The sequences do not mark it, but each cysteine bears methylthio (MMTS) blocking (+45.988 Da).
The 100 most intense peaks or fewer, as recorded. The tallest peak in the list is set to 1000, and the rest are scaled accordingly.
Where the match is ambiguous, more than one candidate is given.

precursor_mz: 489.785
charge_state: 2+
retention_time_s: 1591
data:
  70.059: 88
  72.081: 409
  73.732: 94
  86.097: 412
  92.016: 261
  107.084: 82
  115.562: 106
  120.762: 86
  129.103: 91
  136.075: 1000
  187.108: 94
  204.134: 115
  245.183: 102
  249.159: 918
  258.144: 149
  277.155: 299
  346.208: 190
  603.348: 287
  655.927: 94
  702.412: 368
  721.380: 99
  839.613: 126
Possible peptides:
  YLVSAVAAGK (0.90)
PTMs: none
Formula: C45H75N11O13
Bonds covered: 4 of 9
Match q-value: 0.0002
Order not shown by the fragments: Y1-L2, S4-V6, G9-K10
Fragment ions: 72.081 is imm V, 86.097 is imm L/I, 129.103 is y(1)-H2O, 136.075 is imm Y, 187.108 is y(2)-NH3, 204.134 is y(2), 249.159 is a(2), 258.144 is y(3)-NH3, 277.155 is b(2), 346.208 is y(4), 603.348 is y(7), 702.412 is y(8)

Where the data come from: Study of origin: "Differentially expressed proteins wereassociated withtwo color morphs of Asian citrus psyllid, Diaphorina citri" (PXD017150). Origin (species): Diaphorina citri. The enzyme used for digestion was trypsin. Instrument of acquisition: Q Exactive.